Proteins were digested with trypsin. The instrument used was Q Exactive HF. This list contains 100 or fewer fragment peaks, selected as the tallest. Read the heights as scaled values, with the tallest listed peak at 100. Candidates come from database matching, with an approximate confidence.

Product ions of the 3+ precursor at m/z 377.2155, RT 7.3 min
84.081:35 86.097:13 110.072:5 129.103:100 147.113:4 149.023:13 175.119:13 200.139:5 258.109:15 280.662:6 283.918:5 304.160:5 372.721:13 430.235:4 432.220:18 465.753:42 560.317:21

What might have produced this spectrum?
AKADALKQER
ID confidence: 0.99
Alternatives: none

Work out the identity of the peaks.
Imm-K-NH3 84.081
Imm-L/I 86.097
y1 175.119
b2 200.139
int. QE 258.109
y4(2+) 280.662
y2 304.160
y6(2+) 372.721
y7(2+) 430.235
y3 432.220
y8(2+) 465.753
y4 560.317

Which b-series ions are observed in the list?
b2.

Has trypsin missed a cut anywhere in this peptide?
2: after K2 and K7.

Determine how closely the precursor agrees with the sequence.
Compared with the calculated m/z (377.2157), the error amounts to -0.4 ppm.